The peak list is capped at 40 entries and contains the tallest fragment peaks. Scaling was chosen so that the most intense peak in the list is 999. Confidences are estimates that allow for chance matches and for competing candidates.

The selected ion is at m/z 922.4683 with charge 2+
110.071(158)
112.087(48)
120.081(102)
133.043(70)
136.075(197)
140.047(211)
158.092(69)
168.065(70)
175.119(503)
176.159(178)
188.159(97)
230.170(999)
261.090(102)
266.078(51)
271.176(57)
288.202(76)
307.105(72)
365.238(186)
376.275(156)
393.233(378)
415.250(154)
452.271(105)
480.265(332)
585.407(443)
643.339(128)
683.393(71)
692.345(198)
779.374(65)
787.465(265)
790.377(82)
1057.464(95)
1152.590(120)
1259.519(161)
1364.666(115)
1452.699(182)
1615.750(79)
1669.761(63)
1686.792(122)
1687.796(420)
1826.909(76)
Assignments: 175.12 (y1 +R); 288.20 (y2 +I); 585.41 (y5 +IAL); 787.47 (y7 +SD); 1152.59 (y10 +SYD); 1364.67 (y12 +PD); 393.23 (b1 +(tmt)-Y); 480.27 (b2 +S); 692.35 (b4 +PD); 779.37 (b5 +S); 1057.46 (b7 +YD); 1259.52 (b9 +SD); 158.09 (y1-NH3); 271.18 (y2-NH3); 365.24 (a1); 452.27 (a2); 112.09 (Imm-R-NH3); 136.08 (Imm-Y); 230.17 (tag ion)
Putative peptide: (tmt)-YSPDSYDSDIALIR
Match confidence: firm
Alternatives: none close
Modifications: a TMT 6/10/11-plex tag on the N-terminus
Chemical formula: C79[13C]4H127N18[15N]O28
Calculated mass: 1842.9202 Da
Share of listed intensity explained: 63%
Cleavages seen: 8 of 13
Protein: Peptidase S1 domain-containing protein (NEMVEDRAFT_v1g164017, A7RXZ9)
Protein positions: 68-81
Protein's organism: Nematostella vectensis
Neutral mass: 1842.922 Da

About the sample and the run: The analysed material came from Nematostella vectensis. The sample: material: decellularized mesoglea (extracellular matrix). Proteolytic enzyme: trypsin. Tandem mass spectra were obtained on Q Exactive.